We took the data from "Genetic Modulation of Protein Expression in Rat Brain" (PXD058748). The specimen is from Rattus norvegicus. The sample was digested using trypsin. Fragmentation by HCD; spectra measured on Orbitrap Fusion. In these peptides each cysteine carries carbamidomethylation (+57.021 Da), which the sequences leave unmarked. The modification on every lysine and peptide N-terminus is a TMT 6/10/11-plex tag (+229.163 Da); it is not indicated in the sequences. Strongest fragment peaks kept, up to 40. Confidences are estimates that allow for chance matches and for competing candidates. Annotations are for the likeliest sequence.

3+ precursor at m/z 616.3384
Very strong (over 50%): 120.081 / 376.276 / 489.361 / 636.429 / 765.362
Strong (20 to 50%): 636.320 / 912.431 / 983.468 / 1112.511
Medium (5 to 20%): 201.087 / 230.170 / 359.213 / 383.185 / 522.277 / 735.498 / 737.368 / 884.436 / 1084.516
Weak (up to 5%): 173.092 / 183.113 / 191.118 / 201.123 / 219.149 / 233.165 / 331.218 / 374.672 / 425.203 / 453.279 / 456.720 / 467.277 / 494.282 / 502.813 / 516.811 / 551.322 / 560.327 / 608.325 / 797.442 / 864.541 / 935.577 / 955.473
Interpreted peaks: b4 at 765.362; Imm-F at 120.081; y1 at 376.276; y3 at 636.429; y2 at 489.361; b5 at 912.431; b7 at 1112.511; b3 at 636.320; b6 at 983.468; a4 at 737.368; intact tag at 230.170; b1 at 359.213; b2 at 522.277; y4 at 735.498; AE internal at 201.087; a5 at 884.436; a7 at 1084.516; y5 at 864.541; a6 at 955.473; a3 at 608.325; a1 at 331.218; y6 at 935.577; AE-CO internal at 173.092; a2 at 494.282
Candidate sequences:
  EYNEFAEVFLK | 0.99
Mods: only the fixed ones
Molecular formula: C82[13C]8H133N15[15N]2O24
Calculated monoisotopic mass: 1845.9918 Da
Mass error: +0.8 ppm
Matched intensity: 90%
Bond coverage: 10 of 10
Order not shown by the fragments: none